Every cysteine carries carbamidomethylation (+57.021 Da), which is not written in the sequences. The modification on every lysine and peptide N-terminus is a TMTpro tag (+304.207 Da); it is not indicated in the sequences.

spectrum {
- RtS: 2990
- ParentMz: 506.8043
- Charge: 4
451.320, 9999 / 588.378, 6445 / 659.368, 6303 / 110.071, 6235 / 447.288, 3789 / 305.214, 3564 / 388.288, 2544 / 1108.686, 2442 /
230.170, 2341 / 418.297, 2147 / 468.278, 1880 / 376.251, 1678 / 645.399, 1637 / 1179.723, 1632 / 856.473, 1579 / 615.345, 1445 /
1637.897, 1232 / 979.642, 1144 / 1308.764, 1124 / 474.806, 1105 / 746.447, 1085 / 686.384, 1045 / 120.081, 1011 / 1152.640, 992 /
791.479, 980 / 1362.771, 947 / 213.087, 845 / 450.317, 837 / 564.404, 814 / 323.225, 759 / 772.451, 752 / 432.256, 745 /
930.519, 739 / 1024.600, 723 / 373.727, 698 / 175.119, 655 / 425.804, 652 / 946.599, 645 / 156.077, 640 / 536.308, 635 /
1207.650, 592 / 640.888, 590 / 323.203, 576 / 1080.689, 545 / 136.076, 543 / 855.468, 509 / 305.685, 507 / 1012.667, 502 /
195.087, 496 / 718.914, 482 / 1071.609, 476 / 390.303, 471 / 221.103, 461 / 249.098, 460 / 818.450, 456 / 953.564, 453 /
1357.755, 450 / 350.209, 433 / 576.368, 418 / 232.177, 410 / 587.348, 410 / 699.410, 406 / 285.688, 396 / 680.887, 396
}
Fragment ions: y1 (451.320); y2 (588.378); y8+++ (536.308); b1 (418.297); b2++ (425.804); b3 (979.642); b4 (1108.686); b5 (1179.723); b6 (1308.764); b7++ (718.914); y3-NH3 (699.410); y3-NH3++ (350.209); a1 (390.303); a4 (1080.689); Imm-H (110.071); intact tag (305.214)
Peptide: LKEEAEQHK
P(correct): 99%
Close rivals: n/a
Formula: C71[13C]21H153N17[15N]6O26
Share of listed intensity explained: 44%
Bonds covered: 8 of 8
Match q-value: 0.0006
Source protein: NF-kappa-B essential modulator (Ikbkg, O88522)
Species: Mus musculus

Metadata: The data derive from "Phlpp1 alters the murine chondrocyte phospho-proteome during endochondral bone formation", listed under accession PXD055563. The sample was prepared from Mus musculus. The protease used was trypsin. The instrument used was Orbitrap Fusion Lumos.